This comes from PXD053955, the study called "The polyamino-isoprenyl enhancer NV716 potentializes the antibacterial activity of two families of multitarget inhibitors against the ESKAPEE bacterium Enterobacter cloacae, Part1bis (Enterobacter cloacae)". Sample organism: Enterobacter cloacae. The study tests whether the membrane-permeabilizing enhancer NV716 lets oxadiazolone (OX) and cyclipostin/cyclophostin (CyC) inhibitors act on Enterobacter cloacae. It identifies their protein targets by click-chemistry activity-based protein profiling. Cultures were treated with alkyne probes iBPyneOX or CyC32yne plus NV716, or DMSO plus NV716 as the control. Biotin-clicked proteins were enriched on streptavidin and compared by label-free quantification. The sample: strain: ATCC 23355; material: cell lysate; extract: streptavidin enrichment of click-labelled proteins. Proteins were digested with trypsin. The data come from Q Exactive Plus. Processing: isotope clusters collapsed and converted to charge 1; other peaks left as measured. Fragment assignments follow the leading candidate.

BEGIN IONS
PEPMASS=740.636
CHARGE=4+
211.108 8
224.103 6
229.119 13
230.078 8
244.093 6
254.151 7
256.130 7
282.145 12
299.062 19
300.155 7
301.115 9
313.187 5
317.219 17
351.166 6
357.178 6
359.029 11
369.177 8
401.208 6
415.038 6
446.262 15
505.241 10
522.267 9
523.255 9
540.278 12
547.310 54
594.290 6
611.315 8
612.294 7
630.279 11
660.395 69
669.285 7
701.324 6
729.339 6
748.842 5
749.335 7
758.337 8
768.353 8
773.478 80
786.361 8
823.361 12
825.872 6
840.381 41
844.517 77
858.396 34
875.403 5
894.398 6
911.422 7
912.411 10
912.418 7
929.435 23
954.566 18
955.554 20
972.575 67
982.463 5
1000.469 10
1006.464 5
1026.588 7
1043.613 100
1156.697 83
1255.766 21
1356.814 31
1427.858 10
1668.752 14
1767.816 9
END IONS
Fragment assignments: 317.219 = y3, 446.262 = y4, 547.310 = y5, 660.395 = y6, 773.478 = y7, 844.517 = y8, 972.575 = y9, 1043.613 = y10, 1156.697 = y11, 1255.766 = y12, 1356.814 = y13, 1427.858 = y14, 229.119 = b2, 300.155 = b3, 858.396 = b8, 929.435 = b9, 1000.469 = b10, 954.566 = y9-H2O, 955.554 = y9-NH3, 1026.588 = y10-NH3, 211.108 = b2-H2O, 282.145 = b3-H2O, 369.177 = b4-H2O, 540.278 = b5-H2O, 611.315 = b6-H2O, 612.294 = b6-NH3, 840.381 = b8-H2O, 911.422 = b9-H2O, 912.411 = b9-NH3, 982.463 = b10-H2O, 758.337 = b16-NH3++, 230.078 = internal ND, 244.093 = internal AGD, 301.115 = internal AND, 313.187 = internal LAQ, 912.418 = b9-H2O isotope
ID: EVASK(carb)ANDAAGDGTTTATVLAQAIITEGLK
Conf.: 90%
Close rivals: none close
Molecular formula: C124H211N35O48
Theoretical neutral mass: 2958.5146 Da
Share of listed intensity explained: 80%
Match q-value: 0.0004
Precursor neutral mass: 2958.515 Da
Order taken from the database: E1-V2, S4-D8, G11-T16, G28-K30